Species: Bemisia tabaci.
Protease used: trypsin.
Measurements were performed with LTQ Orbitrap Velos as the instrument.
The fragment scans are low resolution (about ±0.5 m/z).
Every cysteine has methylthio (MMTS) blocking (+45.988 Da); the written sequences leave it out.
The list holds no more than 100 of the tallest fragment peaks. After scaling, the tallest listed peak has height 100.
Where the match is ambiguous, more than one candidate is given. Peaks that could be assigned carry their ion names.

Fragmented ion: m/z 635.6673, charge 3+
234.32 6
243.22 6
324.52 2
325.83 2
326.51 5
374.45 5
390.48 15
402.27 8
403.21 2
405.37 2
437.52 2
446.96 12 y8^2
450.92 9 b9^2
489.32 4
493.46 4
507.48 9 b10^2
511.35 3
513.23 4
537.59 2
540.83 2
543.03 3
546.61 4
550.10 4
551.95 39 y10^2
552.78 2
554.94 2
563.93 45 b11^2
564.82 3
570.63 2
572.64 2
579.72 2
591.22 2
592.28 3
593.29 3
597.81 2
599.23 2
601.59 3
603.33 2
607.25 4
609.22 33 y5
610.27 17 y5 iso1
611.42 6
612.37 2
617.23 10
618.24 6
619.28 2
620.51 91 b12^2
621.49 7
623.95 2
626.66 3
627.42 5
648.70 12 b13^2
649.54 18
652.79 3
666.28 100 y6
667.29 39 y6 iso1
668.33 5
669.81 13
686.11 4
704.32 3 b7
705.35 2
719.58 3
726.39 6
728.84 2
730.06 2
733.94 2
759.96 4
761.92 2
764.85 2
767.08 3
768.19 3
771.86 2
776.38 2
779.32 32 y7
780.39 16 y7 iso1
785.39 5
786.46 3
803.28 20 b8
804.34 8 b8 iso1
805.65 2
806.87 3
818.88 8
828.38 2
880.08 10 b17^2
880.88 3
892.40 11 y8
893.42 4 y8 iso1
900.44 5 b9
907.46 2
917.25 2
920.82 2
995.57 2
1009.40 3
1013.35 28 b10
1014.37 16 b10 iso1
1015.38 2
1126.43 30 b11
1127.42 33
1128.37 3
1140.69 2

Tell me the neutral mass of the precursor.
The calculation (m/z − 1.00728) × 3 returns 1903.980 Da.

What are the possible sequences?
VGSTTEEVPIIIGGEEFK - 99%

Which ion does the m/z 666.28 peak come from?
The ion observed at m/z 666.28 is y6. It represents the last 6 residues (GGEEFK), charge 1+.

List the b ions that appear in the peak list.
b7, b8, b9, b10, b11, b12, b13 and b17.